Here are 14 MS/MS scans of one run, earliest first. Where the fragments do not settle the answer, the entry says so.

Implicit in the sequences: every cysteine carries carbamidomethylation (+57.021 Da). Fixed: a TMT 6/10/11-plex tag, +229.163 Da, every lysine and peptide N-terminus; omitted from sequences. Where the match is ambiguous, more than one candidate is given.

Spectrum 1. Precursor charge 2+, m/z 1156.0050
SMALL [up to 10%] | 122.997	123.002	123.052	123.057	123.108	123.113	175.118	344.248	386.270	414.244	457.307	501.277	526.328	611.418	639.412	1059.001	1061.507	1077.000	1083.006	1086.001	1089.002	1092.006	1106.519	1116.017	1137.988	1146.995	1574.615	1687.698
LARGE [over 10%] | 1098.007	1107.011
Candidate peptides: {"RAS[Phospho]IGSSSSSSSCCSSPAAR": "fairly high, 90%"}
Elemental formula: C82[13C]4H149N29[15N]O38PS2
Backbone bonds with an ion: 7 of 19
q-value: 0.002
Matched peaks: 1107.011 prec-H3PO4(2+), 526.328 b3-H3PO4, 1146.995 prec-H2O(2+), 175.118 y1, 386.270 b1, 639.412 b4-H3PO4, 414.244 y4, 1574.615 y16, 501.277 y5, 1687.698 y17, 457.307 b2

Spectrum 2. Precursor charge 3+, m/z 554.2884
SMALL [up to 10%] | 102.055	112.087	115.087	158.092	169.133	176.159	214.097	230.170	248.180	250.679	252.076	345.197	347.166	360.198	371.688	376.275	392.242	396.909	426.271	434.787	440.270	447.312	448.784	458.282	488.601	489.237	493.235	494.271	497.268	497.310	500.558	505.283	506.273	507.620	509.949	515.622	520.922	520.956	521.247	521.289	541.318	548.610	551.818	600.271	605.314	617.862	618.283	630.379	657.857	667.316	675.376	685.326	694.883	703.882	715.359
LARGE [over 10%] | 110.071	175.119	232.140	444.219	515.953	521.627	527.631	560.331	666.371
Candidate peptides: {"RRPSGLPGS[Phospho]PN[Deamidated]GR": "fairly high, 90%"}
Elemental formula: C63[13C]4H115N23[15N]O23P
Backbone bonds with an ion: 7 of 12
Matched peaks: 521.627 prec-H3PO4(3+), 232.140 y2, 560.331 b9-H3PO4(2+), 444.219 y4, 666.371 b11-H3PO4(2+), 175.119 y1, 230.170 whole tag, 112.087 imm(R-NH3), 347.166 y3, 158.092 y1-NH3, 448.784 b6(2+), 667.316 y7-H3PO4, 548.610 prec-NH3(3+), 694.883 b12-H3PO4(2+), 497.310 b7(2+), 715.359 b11(2+), 440.270 b6-NH3(2+), 392.242 b5(2+), 214.097 y4-NH3(2+)

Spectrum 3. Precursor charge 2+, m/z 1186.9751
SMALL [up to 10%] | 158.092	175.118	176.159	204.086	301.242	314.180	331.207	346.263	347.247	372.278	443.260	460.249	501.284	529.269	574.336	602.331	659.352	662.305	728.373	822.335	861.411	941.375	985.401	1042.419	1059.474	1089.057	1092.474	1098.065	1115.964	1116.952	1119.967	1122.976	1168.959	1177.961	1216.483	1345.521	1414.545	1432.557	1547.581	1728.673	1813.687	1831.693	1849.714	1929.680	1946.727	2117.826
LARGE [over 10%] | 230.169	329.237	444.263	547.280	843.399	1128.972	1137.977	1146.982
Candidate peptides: {"VN[Deamidated]GT[Phospho]GSDSESSGYCDSEGVR": "fairly high, 90%"}
Elemental formula: C87[13C]4H143N25[15N]O44PS
Backbone bonds with an ion: 15 of 19
Matched peaks: 1137.977 prec-H3PO4(2+), 444.263 b2, 547.280 y5, 230.169 whole tag, 329.237 b1, 843.399 b7-H3PO4, 331.207 y3, 1432.557 y13, 1831.693 y18-H3PO4, 175.118 y1, 301.242 a1, 728.373 b6-H3PO4, 1216.483 y11, 1177.961 prec-H2O(2+), 1728.673 b15-H3PO4, 1042.419 y9, 501.284 b3, 1946.727 y19-H3PO4, 1547.581 y14, 941.375 b7, 1059.474 b9-H3PO4, 1929.680 y18, 529.269 y5-H2O, 822.335 y7, 158.092 y1-NH3, 662.305 y6, 1414.545 y13-H2O, 985.401 y8, 460.249 y4, 1345.521 y12, 314.180 y3-NH3

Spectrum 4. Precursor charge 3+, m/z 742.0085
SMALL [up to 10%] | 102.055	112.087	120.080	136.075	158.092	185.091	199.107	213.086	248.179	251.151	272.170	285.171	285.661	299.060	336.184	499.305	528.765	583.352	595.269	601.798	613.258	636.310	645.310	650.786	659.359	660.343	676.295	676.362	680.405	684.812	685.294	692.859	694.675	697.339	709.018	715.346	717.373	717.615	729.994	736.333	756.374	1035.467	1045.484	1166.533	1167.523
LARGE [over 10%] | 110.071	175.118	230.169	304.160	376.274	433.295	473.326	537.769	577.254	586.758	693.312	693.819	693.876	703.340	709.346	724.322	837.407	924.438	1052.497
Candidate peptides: {"RN[Deamidated]S[Phospho]TTSTNQSLFGSEER": "medium, 75%", "RNS[Phospho]TTSTN[Deamidated]QSLFGSEER": "very low, 15%"}
Matched peaks, taking the likeliest candidate: 175.118 y1, 709.346 prec-H3PO4(3+), 724.322 y6, 304.160 y2, 924.438 y8, 230.169 whole tag, 577.254 y5, 1052.497 y9, 537.769 b8-H3PO4(2+), 837.407 y7, 586.758 b8(2+), 645.310 b10-H3PO4(2+), 601.798 b9-H3PO4(2+), 102.055 imm(E), 112.087 imm(R-NH3), 685.294 b10-H2O(2+), 120.080 imm(F), 251.151 b2(2+), 1035.467 y9-NH3, 285.661 b3-H3PO4(2+), 336.184 b4-H3PO4(2+), 736.333 prec-NH3(3+), 650.786 b9(2+), 158.092 y1-NH3, 1166.533 y10

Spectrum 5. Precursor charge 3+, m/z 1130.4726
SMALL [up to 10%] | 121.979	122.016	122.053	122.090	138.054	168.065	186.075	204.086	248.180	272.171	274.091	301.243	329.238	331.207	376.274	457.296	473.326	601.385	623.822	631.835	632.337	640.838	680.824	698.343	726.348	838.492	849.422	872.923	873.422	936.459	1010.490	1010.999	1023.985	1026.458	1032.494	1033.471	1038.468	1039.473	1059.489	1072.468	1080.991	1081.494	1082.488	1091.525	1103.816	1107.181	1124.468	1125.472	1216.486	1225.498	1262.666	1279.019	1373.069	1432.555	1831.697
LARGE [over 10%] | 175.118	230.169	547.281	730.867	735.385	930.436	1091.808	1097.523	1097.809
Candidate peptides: {"VQYDNSPGRVN[Deamidated]GT[Phospho]GSDSESSGYCDSEGVR": "fairly high, 90%"}
Elemental formula: C130[13C]4H207N39[15N]O59PS
Backbone bonds with an ion: 12 of 28
Matched peaks: 1097.809 prec-H3PO4(3+), 730.867 b11(2+), 230.169 whole tag, 547.281 y5, 735.385 b4, 930.436 b16-H3PO4(2+), 175.118 y1, 1432.555 y13, 331.207 y3, 873.422 b15-H3PO4(2+) isotope, 329.238 b1, 457.296 b2, 1279.019 y25-H3PO4(2+), 301.243 a1, 1831.697 y18-H3PO4, 623.822 b9(2+), 936.459 b6, 1216.486 y11, 872.923 b15-H3PO4(2+), 1038.468 b18-H3PO4(2+), 849.422 b5, 1373.069 b24-H3PO4(2+), 1124.468 prec-H2O(3+)

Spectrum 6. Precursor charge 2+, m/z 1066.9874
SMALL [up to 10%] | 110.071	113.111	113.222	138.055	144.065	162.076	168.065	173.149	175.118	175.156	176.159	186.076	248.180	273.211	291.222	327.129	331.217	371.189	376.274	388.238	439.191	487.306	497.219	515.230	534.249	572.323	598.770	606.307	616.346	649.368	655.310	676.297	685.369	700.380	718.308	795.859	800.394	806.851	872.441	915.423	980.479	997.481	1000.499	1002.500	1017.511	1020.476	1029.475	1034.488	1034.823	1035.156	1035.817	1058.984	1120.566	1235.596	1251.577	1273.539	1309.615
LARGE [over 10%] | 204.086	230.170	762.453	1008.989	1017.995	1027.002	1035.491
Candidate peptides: {"TGVES[Phospho]DDENDLKSEG": "high, 99%"}
Elemental formula: C78[13C]8H140N19[15N]2O39P
Backbone bonds with an ion: 9 of 14
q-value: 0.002
Peptide ends: one end was not made by the enzyme
Matched peaks: 1017.995 prec-H3PO4(2+), 230.170 whole tag, 762.453 y5, 1029.475 b14(2+), 331.217 b1, 1235.596 y9, 915.423 b7-H3PO4, 872.441 b12-H3PO4(2+), 616.346 b4, 1273.539 b10-H3PO4, 487.306 b3, 800.394 b6-H3PO4, 1120.566 y8, 980.479 b14-H3PO4(2+), 649.368 y4, 685.369 b5-H3PO4, 388.238 b2

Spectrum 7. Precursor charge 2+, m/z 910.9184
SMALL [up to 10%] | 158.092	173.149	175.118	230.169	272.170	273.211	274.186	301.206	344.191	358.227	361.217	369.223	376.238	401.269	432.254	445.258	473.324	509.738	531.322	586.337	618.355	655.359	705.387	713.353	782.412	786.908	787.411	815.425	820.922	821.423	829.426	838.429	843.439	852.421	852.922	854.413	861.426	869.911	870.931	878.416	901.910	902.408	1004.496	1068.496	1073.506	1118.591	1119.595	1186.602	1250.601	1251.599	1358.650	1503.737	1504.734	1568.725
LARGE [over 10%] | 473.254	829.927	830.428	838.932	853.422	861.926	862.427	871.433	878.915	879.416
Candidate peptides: {"AGDLS[Phospho]SEM[Oxidation]SSVASVR": "high, 98%"}
Elemental formula: C67[13C]4H123N19[15N]O31PS
Backbone bonds with an ion: 13 of 14
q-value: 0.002
Peptide ends: one end was not made by the enzyme
Matched peaks: 862.427 prec-H3PO4(2+) isotope, 861.926 prec-H3PO4(2+), 879.416 prec-CH4SO(2+) isotope, 473.254 b3, 871.433 b7-H3PO4, 878.915 prec-CH4SO(2+), 175.118 y1, 230.169 whole tag, 655.359 b5-H3PO4, 301.206 b1, 586.337 b4, 902.408 prec-NH3(2+), 1004.496 y10-CH4SO, 432.254 y4, 1251.599 y12-H3PO4 isotope, 361.217 y3, 1250.601 y12-H3PO4, 273.211 a1, 705.387 y7, 901.910 prec-H2O(2+), 618.355 y6, 1068.496 y10, 358.227 b2, 852.421 y8, 344.191 y3-NH3, 274.186 y2, 158.092 y1-NH3, 531.322 y5, 445.258 a3

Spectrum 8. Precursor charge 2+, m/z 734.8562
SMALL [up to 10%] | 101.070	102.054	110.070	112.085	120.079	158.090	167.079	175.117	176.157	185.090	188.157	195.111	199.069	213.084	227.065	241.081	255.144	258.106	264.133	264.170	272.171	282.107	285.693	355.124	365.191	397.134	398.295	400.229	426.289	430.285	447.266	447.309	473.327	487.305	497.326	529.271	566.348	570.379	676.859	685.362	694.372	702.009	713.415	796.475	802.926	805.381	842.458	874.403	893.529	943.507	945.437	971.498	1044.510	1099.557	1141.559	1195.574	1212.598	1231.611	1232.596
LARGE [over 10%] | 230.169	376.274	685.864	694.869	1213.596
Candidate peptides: {"PVAS[Phospho]FEEQPR": "high, 99%"}
Elemental formula: C59[13C]4H99N15[15N]O22P
Backbone bonds with an ion: 7 of 9
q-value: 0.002
Matched peaks: 685.864 prec-H3PO4(2+), 230.169 whole tag, 255.144 y2-NH3, 272.171 y2, 400.229 y3, 175.117 y1, 426.289 b2, 529.271 y4, 805.381 y6, 971.498 b7-H3PO4, 1099.557 b8-H3PO4, 566.348 b4-H3PO4, 497.326 b3, 945.437 y8-H3PO4, 842.458 b6-H3PO4, 398.295 a2, 102.054 imm(E), 713.415 b5-H3PO4, 101.070 imm(Q), 874.403 y7-H3PO4, 120.079 imm(F), 258.106 int(EQ), 112.085 imm(R-NH3), 1044.510 y9-H3PO4, 158.090 y1-NH3

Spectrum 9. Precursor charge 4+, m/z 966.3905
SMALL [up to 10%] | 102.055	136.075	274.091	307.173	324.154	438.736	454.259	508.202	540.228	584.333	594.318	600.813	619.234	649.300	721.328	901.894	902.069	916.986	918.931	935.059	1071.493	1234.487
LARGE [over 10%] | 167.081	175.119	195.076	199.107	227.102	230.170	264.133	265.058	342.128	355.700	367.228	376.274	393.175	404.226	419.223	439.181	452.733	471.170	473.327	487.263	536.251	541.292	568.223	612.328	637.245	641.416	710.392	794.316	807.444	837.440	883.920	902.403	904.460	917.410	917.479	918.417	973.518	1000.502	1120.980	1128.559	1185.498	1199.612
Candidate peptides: {"HSSAPQYQS[Phospho]DEYES[Phospho]PPEDEPEPS[Phospho]PPPNNIR": "fairly high, 95%"}
Elemental formula: C153[13C]4H232N40[15N]O67P3
Backbone bonds with an ion: 13 of 29
Matched peaks: 710.392 y6, 404.226 y7(2+), 807.444 y7, 612.328 b4, 536.251 y9(2+), 973.518 y9-H3PO4, 487.263 y9-H3PO4(2+), 355.700 y6(2+), 265.058 int(S[Phospho]P), 227.102 int(PE), 837.440 b6, 568.223 int(PPEDE), 175.119 y1, 439.181 int(PPED), 1000.502 b7, 541.292 b3, 419.223 b6(2+), 199.107 int(PE-CO), 1199.612 y11-H3PO4, 367.228 b1, 230.170 whole tag, 471.170 int(PEDE), 1128.559 b8, 883.920 y16-H3PO4(2+), 342.128 int(PED), 721.328 b11-H3PO4(2+), 584.333 a4, 136.075 imm(Y), 454.259 b2, 649.300 y11(2+), 438.736 y8-H3PO4(2+), 324.154 int(PPE), 1234.487 b19-H3PO4(2+), 307.173 y5(2+), 594.318 b4-H2O, 1071.493 y9, 102.055 imm(E)

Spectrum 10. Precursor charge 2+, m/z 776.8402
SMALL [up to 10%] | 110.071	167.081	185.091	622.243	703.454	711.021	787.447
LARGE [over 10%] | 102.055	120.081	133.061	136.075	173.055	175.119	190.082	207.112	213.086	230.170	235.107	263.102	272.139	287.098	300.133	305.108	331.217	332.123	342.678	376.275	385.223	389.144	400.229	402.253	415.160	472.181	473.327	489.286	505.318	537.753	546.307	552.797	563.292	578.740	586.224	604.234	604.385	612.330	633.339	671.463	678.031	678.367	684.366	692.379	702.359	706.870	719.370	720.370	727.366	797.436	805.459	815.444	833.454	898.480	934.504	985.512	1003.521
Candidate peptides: {"TASGSSITS[Phospho]FDGN": "high, 98%"}
Elemental formula: C58[13C]4H99N15[15N]O28P
Backbone bonds with an ion: 11 of 12
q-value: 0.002
Peptide ends: one end was not made by the enzyme
Matched peaks: 720.370 b6, 833.454 b7, 702.359 b6-H2O, 120.081 imm(F), 230.170 whole tag, 815.444 b7-H2O, 133.061 y1, 173.055 y2-NH3, 633.339 b5, 190.082 y2, 805.459 a7, 305.108 y3, 1003.521 b9-H3PO4, 546.307 b4, 934.504 b8, 331.217 b1, 692.379 a6, 287.098 y3-H2O, 489.286 b3, 402.253 b2, 263.102 int(FD), 235.107 int(FD-CO), 622.243 y6-H3PO4

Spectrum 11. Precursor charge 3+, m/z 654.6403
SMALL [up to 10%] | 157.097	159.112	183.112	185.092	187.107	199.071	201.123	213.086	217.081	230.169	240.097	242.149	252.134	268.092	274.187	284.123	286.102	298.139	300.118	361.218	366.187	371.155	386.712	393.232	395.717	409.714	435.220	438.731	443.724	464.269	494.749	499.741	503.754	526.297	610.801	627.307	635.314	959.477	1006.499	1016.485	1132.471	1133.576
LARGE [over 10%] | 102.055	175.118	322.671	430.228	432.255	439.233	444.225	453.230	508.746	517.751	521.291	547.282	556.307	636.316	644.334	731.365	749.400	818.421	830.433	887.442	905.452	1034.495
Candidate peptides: {"YAGDLS[Phospho]SEVSPDASVR": "fairly high, 90%", "YAGDLSS[Phospho]EVSPDASVR": "very low, 10%"}
Elemental formula: C77[13C]4H130N20[15N]O33P
Backbone bonds with an ion: 14 of 15
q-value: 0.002
Peptide ends: one end was not made by the enzyme
Matched peaks, taking the likeliest candidate: 731.365 y7, 644.334 y6, 636.316 b4, 432.255 y4, 322.671 y6(2+), 830.433 y8, 1034.495 b8-H3PO4, 547.282 y5, 175.118 y1, 818.421 b6-H3PO4, 749.400 b5, 102.055 imm(E), 905.452 b7-H3PO4, 521.291 b3, 187.107 int(VS), 464.269 b2, 366.187 y7(2+), 393.232 b1, 213.086 int(PD), 361.218 y3, 959.477 y9, 1132.471 b8, 185.092 int(SP), 230.169 whole tag, 199.071 int(SE-H2O), 157.097 int(SP-CO), 159.112 int(VS-CO), 284.123 int(PDA), 217.081 int(SE), 371.155 int(SPDA), 627.307 y6-NH3, 300.118 int(SPD), 274.187 y2

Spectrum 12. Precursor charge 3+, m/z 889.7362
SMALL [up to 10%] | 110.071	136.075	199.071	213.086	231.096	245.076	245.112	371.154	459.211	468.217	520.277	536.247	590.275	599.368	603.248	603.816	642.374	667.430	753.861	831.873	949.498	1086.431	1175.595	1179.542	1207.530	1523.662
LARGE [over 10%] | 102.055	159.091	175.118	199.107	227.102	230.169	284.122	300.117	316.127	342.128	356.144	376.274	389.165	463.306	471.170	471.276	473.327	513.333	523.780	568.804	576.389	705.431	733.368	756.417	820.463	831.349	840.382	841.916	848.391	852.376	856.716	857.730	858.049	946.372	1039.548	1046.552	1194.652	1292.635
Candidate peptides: {"SAT[Phospho]FDN[Deamidated]SATESAEPEDELSK": "fairly high, 90%"}
Elemental formula: C103[13C]8H174N23[15N]2O48P
Backbone bonds with an ion: 10 of 19
Matched peaks: 1046.552 y7, 376.274 y1, 463.306 y2, 356.144 int(EPE), 230.169 whole tag, 389.165 int(SATE), 523.780 y7(2+), 576.389 y3, 820.463 y5, 705.431 y4, 102.055 imm(E), 471.276 b3-H3PO4, 342.128 int(PED), 831.349 b5, 733.368 b5-H3PO4, 471.170 int(EPED), 946.372 b6, 848.391 b6-H3PO4, 1086.431 b8-H2O, 1523.662 b13-H3PO4, 1175.595 y8, 949.498 y6

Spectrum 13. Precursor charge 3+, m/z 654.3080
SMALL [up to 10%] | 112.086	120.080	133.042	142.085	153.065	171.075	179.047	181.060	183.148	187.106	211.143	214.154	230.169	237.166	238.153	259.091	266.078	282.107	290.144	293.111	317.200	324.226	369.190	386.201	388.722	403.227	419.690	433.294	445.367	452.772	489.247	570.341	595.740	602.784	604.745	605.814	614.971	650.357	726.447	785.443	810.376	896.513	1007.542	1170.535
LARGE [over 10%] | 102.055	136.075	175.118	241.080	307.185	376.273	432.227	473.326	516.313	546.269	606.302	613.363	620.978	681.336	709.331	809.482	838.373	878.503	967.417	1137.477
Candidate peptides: {"SN[Deamidated]GGY[Phospho]EESTLPLIDR": "medium, 80%"}
Matched peaks: 613.363 y5, 136.075 imm(Y), 102.055 imm(E), 546.269 b4, 175.118 y1, 432.227 b2, 307.185 y5(2+), 809.482 y7-H2O, 241.080 int(EE-H2O), 516.313 y4, 211.143 int(LP), 896.513 y8-H2O, 230.169 whole tag, 259.091 int(EE), 403.227 y3, 290.144 y2, 183.148 int(LP-CO), 726.447 y6, 324.226 int(LPL), 317.200 b1, 112.086 imm(R-NH3), 386.201 y3-NH3, 489.247 b3

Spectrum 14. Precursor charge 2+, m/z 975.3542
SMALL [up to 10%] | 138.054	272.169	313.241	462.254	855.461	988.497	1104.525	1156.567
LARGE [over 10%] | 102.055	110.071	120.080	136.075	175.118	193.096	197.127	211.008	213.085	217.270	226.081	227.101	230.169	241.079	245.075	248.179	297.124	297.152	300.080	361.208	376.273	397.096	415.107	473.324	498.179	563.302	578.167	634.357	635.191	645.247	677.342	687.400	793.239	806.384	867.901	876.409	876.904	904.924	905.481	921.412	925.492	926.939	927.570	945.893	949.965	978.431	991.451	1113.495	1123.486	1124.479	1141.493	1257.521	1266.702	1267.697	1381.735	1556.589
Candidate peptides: {"MTTNEDGYDS[Phospho]DDFM": "high, 99%"}
Elemental formula: C74[13C]4H114N16[15N]O35PS2
Backbone bonds with an ion: 9 of 13
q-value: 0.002
Peptide ends: one end was not made by the enzyme
Matched peaks: 120.080 imm(F), 230.169 whole tag, 921.412 b6, 978.431 b7, 1141.493 b8, 136.075 imm(Y), 677.342 b4, 806.384 b5, 297.124 y2, 1113.495 a8, 361.208 b1, 102.055 imm(E), 563.302 b3, 1123.486 b8-H2O, 462.254 b2

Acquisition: Source species: Danio rerio. The study asks how loss of the fatty acid elongase elovl6 rewires lipid and glucose metabolism in zebrafish liver. Livers of wild-type and elovl6 knockout fish (three fish pooled per sample, three samples per genotype) were analysed by transcriptomics, TMT proteomics and TMT phosphoproteomics. These runs are high-pH fractions of one TMT-labelled, phosphopeptide-enriched pool holding both genotypes. Experimental condition: material: liver; extract: IMAC phosphopeptide enrichment; tmt mix: wild type and elovl6 knockout livers. Cleaved with trypsin. The peptide ions were fragmented by HCD; the mass spectrometer was Q Exactive Plus.